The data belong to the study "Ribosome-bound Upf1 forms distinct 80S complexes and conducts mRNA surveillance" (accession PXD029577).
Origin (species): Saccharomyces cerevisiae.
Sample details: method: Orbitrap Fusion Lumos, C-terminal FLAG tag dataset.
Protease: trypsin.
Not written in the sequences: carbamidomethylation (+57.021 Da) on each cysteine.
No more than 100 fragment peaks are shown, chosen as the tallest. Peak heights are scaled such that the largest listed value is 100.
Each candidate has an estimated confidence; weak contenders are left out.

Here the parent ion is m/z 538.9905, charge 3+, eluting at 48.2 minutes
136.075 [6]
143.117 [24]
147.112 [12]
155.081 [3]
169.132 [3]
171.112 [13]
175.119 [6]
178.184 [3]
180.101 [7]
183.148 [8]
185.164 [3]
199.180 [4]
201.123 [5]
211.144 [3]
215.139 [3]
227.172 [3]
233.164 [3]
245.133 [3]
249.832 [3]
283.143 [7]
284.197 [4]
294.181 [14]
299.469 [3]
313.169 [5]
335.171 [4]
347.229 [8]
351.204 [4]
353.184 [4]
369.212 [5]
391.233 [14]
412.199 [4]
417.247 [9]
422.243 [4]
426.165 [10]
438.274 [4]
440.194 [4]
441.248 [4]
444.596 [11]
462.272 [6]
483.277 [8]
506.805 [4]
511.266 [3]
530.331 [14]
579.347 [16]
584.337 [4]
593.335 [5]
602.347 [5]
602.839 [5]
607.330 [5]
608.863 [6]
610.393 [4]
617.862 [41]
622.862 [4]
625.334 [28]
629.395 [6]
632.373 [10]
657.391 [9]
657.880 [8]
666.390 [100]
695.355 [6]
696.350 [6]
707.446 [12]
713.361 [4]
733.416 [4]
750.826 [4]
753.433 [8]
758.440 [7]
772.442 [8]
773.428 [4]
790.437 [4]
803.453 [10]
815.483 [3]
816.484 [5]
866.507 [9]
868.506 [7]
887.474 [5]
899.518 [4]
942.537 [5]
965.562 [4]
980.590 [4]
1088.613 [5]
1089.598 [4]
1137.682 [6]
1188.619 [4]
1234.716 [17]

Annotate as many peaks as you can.
y1 +K (147.112), y2 +F (294.181), y3 +F (441.248), y5 +PS (625.334), y5++ (313.169), y6 +K (753.433), y7 +L (866.507), y11 (1234.716), y11++ (617.862), y12++ +P (666.390), y12+++ (444.596), b2 +GL (171.112), b3 +I (284.197), y5-H2O (607.330), y11-H2O++ (608.863), y12-H2O++ (657.391), y12-NH3++ (657.880), b12-NH3++ (579.347), a2 (143.117), internal PG (155.081), internal IP-CO (183.148), internal IP (211.144), internal TL (215.139), internal PPGT (353.184), internal PGTL (369.212), internal PGTLLK (610.393)

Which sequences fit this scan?
1) GLIPPGTLLKPSFFK (very high)